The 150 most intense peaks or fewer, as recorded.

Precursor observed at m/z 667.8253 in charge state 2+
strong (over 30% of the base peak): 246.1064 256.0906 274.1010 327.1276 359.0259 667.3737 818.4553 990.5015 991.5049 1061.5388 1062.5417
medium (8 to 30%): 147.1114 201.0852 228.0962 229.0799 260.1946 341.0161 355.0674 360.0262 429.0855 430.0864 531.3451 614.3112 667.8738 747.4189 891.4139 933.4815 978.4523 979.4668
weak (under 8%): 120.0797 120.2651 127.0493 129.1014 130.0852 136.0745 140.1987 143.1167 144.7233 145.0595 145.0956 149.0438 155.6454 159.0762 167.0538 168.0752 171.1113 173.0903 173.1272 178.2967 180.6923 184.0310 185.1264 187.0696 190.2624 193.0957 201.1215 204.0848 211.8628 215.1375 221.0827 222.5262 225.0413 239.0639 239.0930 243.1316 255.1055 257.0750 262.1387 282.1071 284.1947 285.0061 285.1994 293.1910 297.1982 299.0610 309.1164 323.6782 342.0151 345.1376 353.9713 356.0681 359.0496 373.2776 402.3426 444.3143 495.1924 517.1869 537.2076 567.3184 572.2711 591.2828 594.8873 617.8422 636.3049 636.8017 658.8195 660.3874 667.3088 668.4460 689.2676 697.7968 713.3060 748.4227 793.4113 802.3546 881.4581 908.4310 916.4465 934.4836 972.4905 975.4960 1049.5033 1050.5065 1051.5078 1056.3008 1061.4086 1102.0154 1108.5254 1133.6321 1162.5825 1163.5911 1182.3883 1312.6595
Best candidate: [+57.0215]-DTAGDASESALLK (moderate, 80%); alternatively D[+57.0215]TAGDASESALLK (very low, 10%)
The peaks do not settle the modification site.
Protein: Sodium/potassium-transporting ATPase subunit alpha-2 (ATP1A2, P50993)
Protein positions: 444-456
Measured neutral mass: 1333.636 Da
Matched peaks, taking the likeliest candidate: 147.11 -> y1+; 260.19 -> y2+; 373.28 -> y3+; 444.31 -> y4+; 531.35 -> y5+; 660.39 -> y6+; 747.42 -> y7+; 818.46 -> y8+; 933.48 -> y9+; 990.50 -> y10+; 1061.54 -> y11+; 1162.58 -> y12+; 274.10 -> b2+; 345.14 -> b3+; 517.19 -> b5+; 129.10 -> y1-H2O+; 130.09 -> y1-NH3+; 916.45 -> y9-NH3+; 972.49 -> y10-H2O+; 256.09 -> b2-H2O+; 327.13 -> b3-H2O+; 145.06 -> a1+; 246.11 -> a2+; 658.82 -> precursor-H2O++; 145.10 -> TA-CO internal; 159.08 -> AS internal; 173.09 -> TA internal; 185.13 -> AL internal; 187.07 -> DA internal; 748.42 -> y7+ iso1; 934.48 -> y9+ iso1; 991.50 -> y10+ iso1; 1062.54 -> y11+ iso1; 1163.59 -> y12+ iso1

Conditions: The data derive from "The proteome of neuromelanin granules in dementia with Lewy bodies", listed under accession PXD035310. The biological source of the sample is Homo sapiens. The digesting enzyme was trypsin. Which instrument and fragmentation? Orbitrap Fusion Lumos and HCD.